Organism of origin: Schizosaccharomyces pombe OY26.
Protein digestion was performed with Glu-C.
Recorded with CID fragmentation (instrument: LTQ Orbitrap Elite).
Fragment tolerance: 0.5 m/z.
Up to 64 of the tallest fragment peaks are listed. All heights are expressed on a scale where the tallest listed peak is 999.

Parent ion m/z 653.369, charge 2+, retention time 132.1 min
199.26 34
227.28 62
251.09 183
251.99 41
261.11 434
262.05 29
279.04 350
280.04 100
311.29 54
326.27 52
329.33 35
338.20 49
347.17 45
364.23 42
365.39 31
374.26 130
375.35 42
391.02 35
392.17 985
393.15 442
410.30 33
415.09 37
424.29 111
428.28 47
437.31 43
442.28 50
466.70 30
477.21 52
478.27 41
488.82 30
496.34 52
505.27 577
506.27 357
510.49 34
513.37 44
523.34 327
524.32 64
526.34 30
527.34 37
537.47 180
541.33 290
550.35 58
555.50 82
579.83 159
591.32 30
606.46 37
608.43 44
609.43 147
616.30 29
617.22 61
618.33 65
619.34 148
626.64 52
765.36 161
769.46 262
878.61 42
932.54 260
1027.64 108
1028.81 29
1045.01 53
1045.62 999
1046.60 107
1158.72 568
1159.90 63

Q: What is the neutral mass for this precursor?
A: 1304.723 Da, i.e. (m/z − 1.00728) × 2.

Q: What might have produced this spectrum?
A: VLSQLIDYILE (almost certain)

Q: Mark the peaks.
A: 261.11 [y2]; 374.26 [y3]; 375.35 [y3 13C]; 410.30 [b4-18]; 428.28 [b4]; 513.37 [a5]; 523.34 [b5-18]; 537.47 [y4]; 541.33 [b5]; 765.36 [y6]; 769.46 [b7]; 878.61 [y7]; 932.54 [b8]; 1027.64 [b9-18]; 1028.81 [b9-18 13C]; 1045.62 [b9]; 1046.60 [b9 13C]; 1158.72 [b10]; 1159.90 [b10 13C]